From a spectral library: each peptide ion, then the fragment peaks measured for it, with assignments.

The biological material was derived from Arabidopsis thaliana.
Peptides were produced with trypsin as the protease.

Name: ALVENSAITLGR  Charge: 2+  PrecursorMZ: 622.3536
    143.118;5
    147.113;6
    156.077;7
    157.134;35 "a(2)"
    159.108;19
    169.096;4
    173.129;13
    175.119;14 "y(1)"
    176.106;4
    185.129;57 "b(2)"
    187.108;11
    187.145;4 "internal-IT-CO"
    188.070;5
    201.124;40 "internal-VE-CO"
    213.160;5 "internal-LV"
    215.140;5 "internal-IT"
    221.130;6
    225.098;6
    229.119;27 "internal-VE"
    232.141;8 "y(2)"
    234.145;6
    245.077;6
    247.181;5
    249.124;6
    249.161;5
    258.109;4
    284.197;13 "b(3)"
    288.203;9
    298.140;6
    315.167;6
    339.137;12
    339.204;6
    343.163;6 "internal-VEN"
    442.189;6
    446.272;30 "y(4)"
    458.273;10
    465.246;16
    508.762;21
    516.295;7
    535.759;6
    541.304;7
    559.358;27 "y(5)"
    564.278;11
    573.285;8
    597.284;7 "b(6)-NH3"
    602.327;11
    605.238;17
    614.364;26
    630.394;22 "y(6)"
    640.377;8
    669.331;6
    703.374;6
    704.311;13
    717.428;34 "y(7)"
    727.445;15
    737.307;9
    763.415;21
    777.435;19
    792.427;24
    815.444;20
    831.464;69 "y(8)"
    858.479;7
    906.482;9
    943.490;7 "y(9)-NH3"
    960.508;100 "y(9)"
    978.497;7
    992.541;8
    1013.514;20
    1016.508;10
    1059.576;46 "y(10)"
Reliability: confident, 99%

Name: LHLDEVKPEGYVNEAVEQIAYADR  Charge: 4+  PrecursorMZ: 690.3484
    143.118;5
    147.113;6
    157.133;4 "internal-IA-CO"
    168.365;4
    173.129;8
    175.120;20 "y(1)"
    178.957;6
    180.476;4
    185.129;5 "internal-IA"
    185.164;11
    187.072;7 "internal-EG"
    189.817;4
    201.124;8 "internal-LD-CO"
    204.135;7
    213.160;13
    214.615;4
    228.134;6
    229.118;8 "internal-LD"
    234.123;6
    239.010;6
    240.097;12 "internal-EQ-H2O"
    243.133;6
    244.092;9 "internal-NE"
    251.150;30 "b(2)"
    258.107;7 "internal-EQ"
    291.167;9
    341.221;5
    361.184;20 "y(3)"
    364.235;12 "b(3)"
    403.132;10
    424.217;6
    427.036;6
    452.862;5
    481.256;8
    509.250;15
    524.246;44 "y(4)"
    541.940;7 "b(14)+++"
    589.306;10
    595.283;100 "y(5)"
    641.324;21 "b(11)++"
    707.369;18 "b(6)"
    708.366;38 "y(6)"
    747.879;9 "b(13)++"
    758.388;9
    789.376;8
    812.407;65 "b(14)++"
    820.411;10
    836.425;34 "y(7)"
    847.920;92 "b(15)++"
    871.490;27
    883.455;9
    897.465;27 "b(16)++"
    965.475;38 "y(8)"
    991.469;11
    1055.469;19
    1088.559;20
    1148.565;8
Reliability: confident, 99%

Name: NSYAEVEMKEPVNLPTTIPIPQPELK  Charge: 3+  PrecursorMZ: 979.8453
    169.133;2 "internal-PV-CO"
    171.112;1 "internal-PT-CO"
    174.086;2 "a(2)"
    181.096;2 "internal-PT-H2O"
    183.148;3 "internal-LP-CO"
    185.090;1
    187.108;1
    197.127;1 "internal-PV"
    199.107;3 "internal-PT"
    200.138;1
    201.086;2 "internal-AE"
    202.081;4 "b(2)"
    211.143;2 "internal-LP"
    226.117;6 "internal-PQ"
    227.101;3 "internal-EP"
    229.116;1 "internal-EV"
    235.106;1 "internal-YA"
    260.142;1 "internal-MK"
    260.195;4 "y(2)"
    264.133;9
    282.143;11 "internal-AEV-H2O"
    300.154;5 "internal-AEV"
    311.170;5 "internal-PVN"
    337.148;1 "a(3)"
    340.183;3 "internal-PEL"
    347.133;4 "b(3)-H2O"
    348.110;1
    364.148;2 "internal-YAE"
    365.144;12 "b(3)"
    367.232;1
    377.217;1
    385.242;3
    395.227;5
    413.238;3 "internal-LPTT"
    424.254;4 "internal-PVNL"
    436.180;6 "b(4)"
    436.252;3 "internal-PIPQ"
    452.212;2 "internal-PQPE"
    461.272;1 "y(8)++"
    486.290;25 "y(4)"
    518.224;2 "b(9)-NH3++"
    547.205;2 "b(5)-H2O"
    548.194;1 "b(5)-NH3"
    553.294;1
    565.221;6 "b(5)"
    565.297;3 "internal-PQPEL"
    617.291;2
    619.273;1
    639.783;1 "b(11)++"
    646.275;2 "b(6)-H2O"
    664.285;5 "b(6)"
    667.391;5 "y(12)++"
    681.392;5
    689.322;1 "b(12)++"
    693.390;2 "y(6)-H2O"
    699.346;1
    711.399;59 "y(6)"
    737.338;1 "b(13)-H2O++"
    746.337;6 "b(13)++"
    775.430;2
    793.328;5 "b(7)"
    802.879;11 "b(14)++"
    812.429;5
    817.368;2
    824.486;3 "y(7)"
    828.386;3
    907.334;1 "b(8)-NH3"
    921.535;100 "y(8)"
    927.464;2
    934.443;3
    941.471;5
    943.456;3 "b(17)-H2O++"
    1004.517;4
    1034.623;7 "y(9)"
    1040.538;4
    1052.462;2 "b(9)"
    1093.569;1
    1127.536;3
    1135.668;6 "y(10)"
    1137.620;4 "y(20)++"
    1153.536;1
    1163.492;2 "b(10)-H2O"
    1169.575;3
    1181.510;16 "b(10)"
    1187.662;2
    1204.598;2
    1222.598;3
    1236.716;6 "y(11)"
    1240.615;4
    1286.689;2
    1315.755;4 "y(12)-H2O"
    1333.767;44 "y(12)"
    1368.721;1 "y(24)++"
    1377.626;8 "b(12)"
    1403.682;2
    1474.676;2
    1491.673;8 "b(13)"
    1587.731;6 "b(14)-NH3"
    1604.756;27 "b(14)"
    2016.998;2 "b(18)"
Reliability: confident, 99%

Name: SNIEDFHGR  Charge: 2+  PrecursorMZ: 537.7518
    142.632;2
    147.112;4
    151.672;2
    157.061;11
    159.076;3
    167.045;3
    175.118;6 "y(1)"
    183.112;3
    185.055;16 "b(2)-NH3"
    199.181;5
    200.139;4
    202.081;66 "b(2)"
    227.175;5
    232.139;15 "y(2)"
    243.133;3 "internal-IE"
    270.143;12
    285.133;4 "internal-FH"
    293.169;3
    307.271;3
    310.175;22
    311.178;32
    315.166;4 "b(3)"
    369.199;18 "y(3)"
    437.214;5 "y(7)++"
    516.263;41 "y(4)"
    529.231;3 "prec-NH3++"
    631.292;64 "y(5)"
    646.386;5
    742.323;9 "y(6)-H2O"
    760.335;100 "y(6)"
    770.323;13
    829.423;4
    843.355;4 "b(7)"
    873.419;48 "y(7)"
    906.507;4
    998.438;7
Reliability: confident, 99%